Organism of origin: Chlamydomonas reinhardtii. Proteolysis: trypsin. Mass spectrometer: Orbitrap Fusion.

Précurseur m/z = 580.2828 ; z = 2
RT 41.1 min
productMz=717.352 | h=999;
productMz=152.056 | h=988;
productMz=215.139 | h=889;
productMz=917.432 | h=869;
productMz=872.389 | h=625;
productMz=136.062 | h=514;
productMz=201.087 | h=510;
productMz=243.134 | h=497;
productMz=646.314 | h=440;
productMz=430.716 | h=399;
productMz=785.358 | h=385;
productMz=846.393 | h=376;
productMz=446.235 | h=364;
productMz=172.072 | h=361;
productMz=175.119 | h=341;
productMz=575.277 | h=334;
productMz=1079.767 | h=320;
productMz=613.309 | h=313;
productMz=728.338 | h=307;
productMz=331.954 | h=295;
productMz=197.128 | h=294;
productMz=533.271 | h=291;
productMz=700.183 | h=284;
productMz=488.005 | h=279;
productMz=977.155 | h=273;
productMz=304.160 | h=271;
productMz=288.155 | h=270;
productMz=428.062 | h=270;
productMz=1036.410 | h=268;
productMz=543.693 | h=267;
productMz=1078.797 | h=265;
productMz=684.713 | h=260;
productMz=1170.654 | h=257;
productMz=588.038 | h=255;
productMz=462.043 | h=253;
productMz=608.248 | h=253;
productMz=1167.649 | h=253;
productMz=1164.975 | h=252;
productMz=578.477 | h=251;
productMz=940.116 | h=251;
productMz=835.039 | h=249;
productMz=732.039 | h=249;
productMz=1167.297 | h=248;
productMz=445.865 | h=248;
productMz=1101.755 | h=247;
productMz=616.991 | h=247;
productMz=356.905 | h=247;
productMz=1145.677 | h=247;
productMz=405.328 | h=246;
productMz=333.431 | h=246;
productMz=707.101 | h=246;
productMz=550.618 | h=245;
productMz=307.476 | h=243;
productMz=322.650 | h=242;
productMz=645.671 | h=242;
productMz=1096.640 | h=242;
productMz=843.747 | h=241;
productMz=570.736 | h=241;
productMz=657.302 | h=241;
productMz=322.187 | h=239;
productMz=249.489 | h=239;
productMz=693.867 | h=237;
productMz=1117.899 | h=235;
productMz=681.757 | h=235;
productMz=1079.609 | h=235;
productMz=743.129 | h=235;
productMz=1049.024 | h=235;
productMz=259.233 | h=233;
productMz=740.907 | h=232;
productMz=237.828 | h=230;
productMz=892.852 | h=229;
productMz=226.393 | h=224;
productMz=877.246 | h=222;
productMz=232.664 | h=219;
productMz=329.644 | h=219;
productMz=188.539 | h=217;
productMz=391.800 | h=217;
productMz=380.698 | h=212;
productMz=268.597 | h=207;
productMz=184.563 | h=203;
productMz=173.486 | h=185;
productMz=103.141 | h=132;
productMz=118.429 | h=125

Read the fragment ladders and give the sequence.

Precursor record: m/z 580.2828 | charge 2+ | neutral mass 1158.551 Da.

y series, C-terminal end first, starting from the mass of water plus a proton (19.018):
y1 175.119: +156.101 = R
y2 304.160: +129.041 = E
y4 446.235: +142.075 = tentatively A + A
y5 575.277: +129.042 = E
y6 646.314: +71.037 = A
y7 717.352: +71.038 = A
y8 846.393: +129.041 = E
y9 917.432: +71.039 = A
Remainder from the last y ion to MH+: 242.13 = a gap that may be E + L/I, or K + N (this step gives no order)

b series (read from the N-terminus; start 1.007, a proton):
b2 243.134: +242.127 = a gap that may be E + L/I, or K + N (this step gives no order)
b? 785.358: +542.224 = residues left unassigned
The gap from the last b ion to the whole peptide (MH+, less water) is 356.19, which corresponds to residues left unassigned

From b 785.358, y 446.235 and the neutral mass: 71.03 = A
From b 785.358, y 304.160 and the neutral mass: 71.05 = A

Combined: {242.127}AEAAEAAER. These steps give only the mass of each gap.

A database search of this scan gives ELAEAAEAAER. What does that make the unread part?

242.127 = EL (calculated 242.127)
The whole peptide comes to 1158.552 Da, against 1158.551 measured.

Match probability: 99%
Labelled peaks: {"y7+": 717.352, "a2+": 215.139, "y9+": 917.432, "b2+": 243.134, "y6+": 646.314, "b8+": 785.358, "y8+": 846.393, "y4+": 446.235, "y1+": 175.119, "y5+": 575.277, "y2+": 304.160}